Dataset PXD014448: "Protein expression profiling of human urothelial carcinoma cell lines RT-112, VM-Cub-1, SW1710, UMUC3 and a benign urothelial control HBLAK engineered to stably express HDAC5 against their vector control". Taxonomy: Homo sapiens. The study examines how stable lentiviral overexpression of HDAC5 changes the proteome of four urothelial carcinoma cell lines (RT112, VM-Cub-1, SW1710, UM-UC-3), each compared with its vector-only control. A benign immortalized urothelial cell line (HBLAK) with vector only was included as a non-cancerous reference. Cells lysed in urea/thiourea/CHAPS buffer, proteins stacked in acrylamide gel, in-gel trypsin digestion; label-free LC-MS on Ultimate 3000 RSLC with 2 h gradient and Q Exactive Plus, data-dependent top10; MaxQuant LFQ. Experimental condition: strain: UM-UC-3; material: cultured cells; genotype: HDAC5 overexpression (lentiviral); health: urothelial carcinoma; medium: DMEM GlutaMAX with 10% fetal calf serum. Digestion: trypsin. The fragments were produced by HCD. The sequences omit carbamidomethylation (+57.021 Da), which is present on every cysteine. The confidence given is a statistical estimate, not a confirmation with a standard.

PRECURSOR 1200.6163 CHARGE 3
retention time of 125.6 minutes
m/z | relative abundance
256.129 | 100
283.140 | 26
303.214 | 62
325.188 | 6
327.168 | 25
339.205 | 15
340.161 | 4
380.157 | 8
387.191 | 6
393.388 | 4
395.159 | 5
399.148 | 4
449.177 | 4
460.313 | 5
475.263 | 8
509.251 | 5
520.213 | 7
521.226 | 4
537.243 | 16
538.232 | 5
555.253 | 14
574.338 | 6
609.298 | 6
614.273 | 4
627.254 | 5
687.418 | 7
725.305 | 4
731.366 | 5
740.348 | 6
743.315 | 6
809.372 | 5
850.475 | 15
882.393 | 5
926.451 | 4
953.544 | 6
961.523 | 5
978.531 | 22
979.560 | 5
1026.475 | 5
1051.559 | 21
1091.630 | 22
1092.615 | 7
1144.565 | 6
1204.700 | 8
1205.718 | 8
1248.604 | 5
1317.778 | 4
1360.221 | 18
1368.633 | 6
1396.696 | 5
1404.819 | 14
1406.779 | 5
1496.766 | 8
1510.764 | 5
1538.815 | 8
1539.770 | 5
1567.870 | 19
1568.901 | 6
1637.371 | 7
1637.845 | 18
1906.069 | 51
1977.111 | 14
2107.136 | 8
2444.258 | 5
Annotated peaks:
* 256.13 = b3
* 283.14 = APN internal
* 303.21 = y2
* 327.17 = b4
* 339.21 = PLQ internal
* 340.16 = PNAG internal
* 475.26 = y4
* 521.23 = b6-NH3
* 574.34 = y5
* 609.30 = b7
* 687.42 = y6
* 850.48 = y7
* 953.54 = y16(2+)
* 961.52 = y8-NH3
* 978.53 = y8
* 1091.63 = y9
* 1204.70 = y10
* 1317.78 = y11
* 1360.22 = y25(2+)
* 1404.82 = y12
* 1567.87 = y13
* 1637.37 = y32(2+)
* 1906.07 = y16
* 1977.11 = y17
Possible sequences:
* [Acetyl]-AAAAPNAGGSAPETAGSAEAPLQYSLLLQYLVGDKR, probable
Modified residues: acetylation on the N-terminus
Share of listed intensity explained: 64%
Protein: Mitochondrial import inner membrane translocase subunit Tim22 (TIMM22, Q9Y584)
Location: 2-37
Protein's organism: Homo sapiens
Order not fixed by the main ion series: A1-A3, P5-A7, G8-A11, P12-E19, P21-Q23, G33-D34, K35-R36